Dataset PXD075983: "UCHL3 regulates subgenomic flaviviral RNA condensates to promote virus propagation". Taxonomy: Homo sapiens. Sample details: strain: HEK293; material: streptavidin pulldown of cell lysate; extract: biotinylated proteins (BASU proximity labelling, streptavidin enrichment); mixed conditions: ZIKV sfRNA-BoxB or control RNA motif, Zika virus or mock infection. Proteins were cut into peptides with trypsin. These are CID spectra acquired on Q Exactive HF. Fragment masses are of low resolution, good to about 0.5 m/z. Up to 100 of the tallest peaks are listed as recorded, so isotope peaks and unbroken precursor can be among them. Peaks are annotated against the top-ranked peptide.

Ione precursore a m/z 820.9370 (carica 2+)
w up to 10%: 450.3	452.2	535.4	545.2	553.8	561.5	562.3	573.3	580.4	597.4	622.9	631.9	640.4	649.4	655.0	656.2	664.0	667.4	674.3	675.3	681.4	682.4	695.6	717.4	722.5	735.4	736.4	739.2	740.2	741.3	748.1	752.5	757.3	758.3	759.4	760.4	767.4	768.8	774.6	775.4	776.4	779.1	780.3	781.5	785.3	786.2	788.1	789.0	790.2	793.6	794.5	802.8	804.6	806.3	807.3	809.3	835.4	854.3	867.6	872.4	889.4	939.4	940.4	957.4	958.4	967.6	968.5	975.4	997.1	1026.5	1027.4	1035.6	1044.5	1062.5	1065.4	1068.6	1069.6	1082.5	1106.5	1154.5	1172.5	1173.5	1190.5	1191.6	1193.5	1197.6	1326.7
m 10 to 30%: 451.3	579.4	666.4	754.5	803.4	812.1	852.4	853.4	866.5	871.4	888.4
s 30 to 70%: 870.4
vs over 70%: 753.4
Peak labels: 753.4 y4 | 870.4 b8-18 | 451.3 y1 | 666.4 y3 | 888.4 b8 | 866.5 y5 | 579.4 y2 | 754.5 y4+i | 812.1 precursor-18^2 | 967.6 y6 | 1190.5 b11 | 757.3 b7-18 | 957.4 b9-18 | 775.4 b7 | 1068.6 y7 | 975.4 b9 | 968.5 y6+i | 1172.5 b11-18 | 889.4 b8+i | 667.4 y3+i | 1044.5 b10-18 | 674.3 b6 | 452.2 y1+i | 1197.6 y8 | 562.3 y2-17 | 580.4 y2+i | 1069.6 y7+i | 735.4 y4-18 | 1062.5 b10 | 1191.6 b11+i | 867.6 y5+i | 776.4 b7+i | 675.3 b6+i
Assignment: SNIEETTISSQK(tmtpro) [near certain, 99%]
Formula: C62[13C]7H118N16[15N]2O27
Theoretical neutral mass: 1639.8589 Da
Precursor error: +0.3 ppm
Backbone bonds with an ion: 8 of 11
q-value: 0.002
Source protein: Alpha-internexin (INA, Q16352)
Location: 487-498
Measured neutral mass: 1639.859 Da
Residues whose order the peaks leave open: S1-E4